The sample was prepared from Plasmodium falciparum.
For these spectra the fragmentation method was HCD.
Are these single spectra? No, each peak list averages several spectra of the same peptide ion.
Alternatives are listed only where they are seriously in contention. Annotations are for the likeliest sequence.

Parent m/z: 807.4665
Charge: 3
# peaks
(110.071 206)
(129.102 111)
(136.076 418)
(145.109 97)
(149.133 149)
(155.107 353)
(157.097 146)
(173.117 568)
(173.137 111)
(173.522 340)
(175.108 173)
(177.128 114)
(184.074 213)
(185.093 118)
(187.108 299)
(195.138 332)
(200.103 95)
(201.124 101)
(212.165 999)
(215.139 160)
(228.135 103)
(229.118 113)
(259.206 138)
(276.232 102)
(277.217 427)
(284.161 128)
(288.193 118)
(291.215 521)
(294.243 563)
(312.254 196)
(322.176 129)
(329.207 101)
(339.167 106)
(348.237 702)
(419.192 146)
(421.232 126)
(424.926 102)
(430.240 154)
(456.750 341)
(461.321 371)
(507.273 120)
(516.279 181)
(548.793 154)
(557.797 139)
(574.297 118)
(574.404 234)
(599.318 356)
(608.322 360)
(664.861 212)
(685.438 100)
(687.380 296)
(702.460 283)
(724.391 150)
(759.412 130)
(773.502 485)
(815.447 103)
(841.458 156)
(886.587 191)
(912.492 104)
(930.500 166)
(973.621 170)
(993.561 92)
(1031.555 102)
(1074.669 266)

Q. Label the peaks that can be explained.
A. 291.215 y1, 348.237 y2, 461.321 y3, 574.404 y4, 702.460 y5, 773.502 y6, 886.587 y7, 973.621 y8, 1074.669 y9, 574.297 b4, 687.380 b5, 930.500 b8, 1031.555 b9, 685.438 y5-NH3, 841.458 b7-H2O, 912.492 b8-H2O, 145.109 tag ion

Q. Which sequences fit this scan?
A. [+144.1021]-SVENLATATTTLTSLAQLLGK[+144.1021]
P(correct): 99%
Competing matches: none

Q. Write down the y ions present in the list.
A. y1, y2, y3, y4, y5, y6, y7, y8 and y9.

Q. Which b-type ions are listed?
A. b4, b5, b8 and b9.

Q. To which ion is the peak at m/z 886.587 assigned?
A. The annotation at m/z 886.587 is y7, which stands for the last 7 residues (LAQLLGK), charge 1+.